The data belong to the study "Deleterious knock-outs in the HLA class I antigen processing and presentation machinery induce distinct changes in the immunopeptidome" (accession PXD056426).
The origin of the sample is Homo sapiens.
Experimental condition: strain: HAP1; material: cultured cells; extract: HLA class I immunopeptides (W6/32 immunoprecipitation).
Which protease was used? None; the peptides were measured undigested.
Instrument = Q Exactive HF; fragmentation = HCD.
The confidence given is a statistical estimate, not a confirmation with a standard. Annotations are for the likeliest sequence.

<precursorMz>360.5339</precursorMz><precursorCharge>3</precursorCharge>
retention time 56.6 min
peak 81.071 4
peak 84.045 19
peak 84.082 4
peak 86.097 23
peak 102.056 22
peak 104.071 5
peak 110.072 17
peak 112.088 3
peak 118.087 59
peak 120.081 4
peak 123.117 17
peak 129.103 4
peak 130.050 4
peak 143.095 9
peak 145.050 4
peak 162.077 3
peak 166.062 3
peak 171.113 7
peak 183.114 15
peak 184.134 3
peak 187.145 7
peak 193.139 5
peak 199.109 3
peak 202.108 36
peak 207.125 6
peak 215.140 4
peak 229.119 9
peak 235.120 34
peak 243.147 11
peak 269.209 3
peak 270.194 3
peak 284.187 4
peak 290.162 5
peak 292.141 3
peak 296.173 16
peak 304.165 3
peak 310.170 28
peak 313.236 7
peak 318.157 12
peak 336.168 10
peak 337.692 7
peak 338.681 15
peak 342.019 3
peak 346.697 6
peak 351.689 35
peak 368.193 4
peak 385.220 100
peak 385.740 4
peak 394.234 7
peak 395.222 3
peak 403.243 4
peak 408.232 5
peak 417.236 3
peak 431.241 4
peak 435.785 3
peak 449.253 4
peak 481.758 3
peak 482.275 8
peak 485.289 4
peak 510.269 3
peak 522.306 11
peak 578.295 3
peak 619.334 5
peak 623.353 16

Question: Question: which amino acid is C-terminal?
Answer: V, valine.

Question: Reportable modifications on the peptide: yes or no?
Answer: No, none to report.

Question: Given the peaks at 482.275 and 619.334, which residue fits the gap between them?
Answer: gap=137.059; residue=histidine (H); residue mass=137.059

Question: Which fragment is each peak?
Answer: 118.087 (y1 +V); 270.194 (b2 +RL); 385.220 (b3 +D); 482.275 (b4 +P); 619.334 (b5 +H); 310.170 (b5^2+); 417.236 (b7^2+ +TL); 481.758 (b8^2+ +E); 229.119 (y2-18); 368.193 (b3-17); 351.689 (b6-18^2+); 408.232 (b7-18^2+); 187.145 (int TL-28); 207.125 (int PH-28); 215.140 (int TL); 235.120 (int PH); 318.157 (int PHT-18); 336.168 (int PHT); 449.253 (int PHTL); 578.295 (int PHTLE); 84.045 (Imm-E-18); 86.097 (Imm-L/I); 102.056 (Imm-E); 110.072 (Imm-H); 112.088 (Imm-R-17)

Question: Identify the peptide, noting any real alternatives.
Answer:
  RLDPHTLEV	0.99

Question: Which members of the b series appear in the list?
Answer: b2, b3, b4, b5, b7 and b8.

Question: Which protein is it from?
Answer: Noelin-2 (OLFM2, O95897), residues 349 to 357.